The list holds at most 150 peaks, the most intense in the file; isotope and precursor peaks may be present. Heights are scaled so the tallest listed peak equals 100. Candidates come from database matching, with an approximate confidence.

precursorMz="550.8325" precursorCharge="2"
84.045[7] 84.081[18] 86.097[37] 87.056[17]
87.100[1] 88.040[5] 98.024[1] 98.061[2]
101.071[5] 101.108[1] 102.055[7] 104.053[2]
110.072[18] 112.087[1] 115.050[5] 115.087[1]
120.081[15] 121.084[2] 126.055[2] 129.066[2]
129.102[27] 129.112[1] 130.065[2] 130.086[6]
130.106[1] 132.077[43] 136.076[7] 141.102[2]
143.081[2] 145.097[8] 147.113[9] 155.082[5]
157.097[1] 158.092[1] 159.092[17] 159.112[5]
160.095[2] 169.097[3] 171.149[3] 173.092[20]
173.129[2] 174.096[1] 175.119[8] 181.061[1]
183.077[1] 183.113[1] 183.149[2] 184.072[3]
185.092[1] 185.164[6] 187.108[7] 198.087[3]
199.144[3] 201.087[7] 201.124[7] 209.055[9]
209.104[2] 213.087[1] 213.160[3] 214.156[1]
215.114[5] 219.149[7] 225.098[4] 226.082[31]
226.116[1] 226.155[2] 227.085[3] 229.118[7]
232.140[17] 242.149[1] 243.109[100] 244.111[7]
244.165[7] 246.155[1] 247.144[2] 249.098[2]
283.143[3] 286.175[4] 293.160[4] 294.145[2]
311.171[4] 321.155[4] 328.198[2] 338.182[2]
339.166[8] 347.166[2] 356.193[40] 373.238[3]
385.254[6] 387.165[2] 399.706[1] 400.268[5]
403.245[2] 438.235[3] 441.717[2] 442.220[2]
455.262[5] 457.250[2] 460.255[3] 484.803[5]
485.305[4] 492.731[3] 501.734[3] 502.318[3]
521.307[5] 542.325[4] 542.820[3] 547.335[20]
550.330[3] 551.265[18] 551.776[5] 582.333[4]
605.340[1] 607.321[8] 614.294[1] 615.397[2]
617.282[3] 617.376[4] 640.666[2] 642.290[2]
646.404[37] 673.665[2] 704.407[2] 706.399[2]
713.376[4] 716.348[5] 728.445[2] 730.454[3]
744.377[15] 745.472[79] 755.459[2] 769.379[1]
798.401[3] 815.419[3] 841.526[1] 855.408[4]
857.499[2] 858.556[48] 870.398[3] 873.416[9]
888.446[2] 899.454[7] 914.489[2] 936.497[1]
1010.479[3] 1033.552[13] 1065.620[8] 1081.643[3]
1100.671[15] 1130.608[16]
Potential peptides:
1) NQIVVFRPK - very high, 99%
Chemical formula: C51H85N15O12
Mass error: +0.2 ppm
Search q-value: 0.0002
From protein: Protein disulfide-isomerase (NEMVEDRAFT_v1g218982, A7SXD7)
Taxon: Nematostella vectensis
Order taken from the database: N1-Q2
Interpreted peaks: 84.045 (Imm-Q-17), 84.081 (Imm-K-17), 86.097 (Imm-L/I), 87.056 (a1), 87.100 (Imm-L/I+i), 101.071 (Imm-Q), 101.108 (Imm-K), 112.087 (Imm-R-17), 120.081 (Imm-F), 121.084 (Imm-F+i), 129.102 (y1-18), 129.112 (Imm-R), 130.086 (y1-17), 147.113 (y1), 171.149 (int(VV-28)), 185.164 (int(IV-28)), 199.144 (int(VV)), 213.160 (int(IV)), 214.156 (int(QI-28)), 215.114 (a2), 219.149 (int(VF-28)), 225.098 (b2-18), 226.082 (b2-17), 226.155 (y2-18), 227.085 (b2-17+i), 242.149 (int(QI)), 243.109 (b2), 244.111 (b2+i), 244.165 (y2), 247.144 (int(VF)), 328.198 (a3), 338.182 (b3-18), 339.166 (b3-17), 356.193 (b3), 373.238 (y6^2), 400.268 (y3), 403.245 (int(VFR)), 438.235 (b4-17), 455.262 (b4), 547.335 (y4), 646.404 (y5), 728.445 (y6-17), 745.472 (y6), 841.526 (y7-17), 857.499 (b7), 858.556 (y7)

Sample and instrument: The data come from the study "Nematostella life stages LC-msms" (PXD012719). Sample species: Nematostella vectensis. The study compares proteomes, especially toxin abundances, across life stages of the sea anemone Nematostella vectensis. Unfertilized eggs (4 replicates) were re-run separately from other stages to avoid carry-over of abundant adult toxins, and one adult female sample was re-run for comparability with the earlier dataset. Digestion enzyme: trypsin. MS used: Q Exactive. Multiply charged fragments may be listed at their singly charged m/z, since the data were charge-deconvoluted.